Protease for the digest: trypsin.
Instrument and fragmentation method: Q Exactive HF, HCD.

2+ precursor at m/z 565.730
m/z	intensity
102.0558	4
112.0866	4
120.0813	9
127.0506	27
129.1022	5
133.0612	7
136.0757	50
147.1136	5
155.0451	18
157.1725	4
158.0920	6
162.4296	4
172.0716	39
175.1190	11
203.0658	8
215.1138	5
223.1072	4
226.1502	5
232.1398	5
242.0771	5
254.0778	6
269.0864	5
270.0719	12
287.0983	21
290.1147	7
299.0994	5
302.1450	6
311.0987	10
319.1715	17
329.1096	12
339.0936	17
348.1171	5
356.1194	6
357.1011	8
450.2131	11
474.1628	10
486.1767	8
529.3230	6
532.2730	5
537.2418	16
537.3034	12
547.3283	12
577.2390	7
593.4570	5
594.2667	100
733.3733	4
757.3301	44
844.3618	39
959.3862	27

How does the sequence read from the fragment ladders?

The 2+ precursor at m/z 565.730 corresponds to a neutral mass of 1129.445 Da.

y ions read from the C-terminal end; the starting point is water plus a proton (19.018):
y1 175.1190: +156.1012 = R
y2 232.1398: +57.0208 = G
y3 319.1715: +87.0317 = S
y4 450.2131: +131.0416 = M
y5 537.2418: +87.0287 = S
y6 594.2667: +57.0249 = G
y7 757.3301: +163.0634 = Y
y8 844.3618: +87.0317 = S
y9 959.3862: +115.0244 = D
Remaining mass between the last y ion and MH+: 171.07 = a gap that may be G + N (this step gives no order)

We read the b series from the N-terminus, starting from a proton (1.007):
b2 172.0716: +171.0643 = a gap that may be G + N (this step gives no order)
b3 287.0983: +115.0267 = D

Together the steps give [171.0643 Da]DSYGSMSGR, with each open stretch written as its mass.

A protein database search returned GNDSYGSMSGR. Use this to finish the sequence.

The gap of 171.0643 is GN, calculated 171.064.
Total: 1129.446 Da calculated, 1129.445 Da from the precursor.

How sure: 99%
Interpreted peaks: 175.1190 y1, 232.1398 y2, 319.1715 y3, 450.2131 y4, 537.2418 y5, 594.2667 y6, 757.3301 y7, 844.3618 y8, 959.3862 y9, 172.0716 b2, 287.0983 b3, 158.0920 y1-17, 215.1138 y2-17, 302.1450 y3-17, 577.2390 y6-17, 155.0451 b2-17, 269.0864 b3-18, 270.0719 b3-17, 356.1194 b4-18, 357.1011 b4-17, 203.0658 int(DS), 112.0866 Imm-R-17, 136.0757 Imm-Y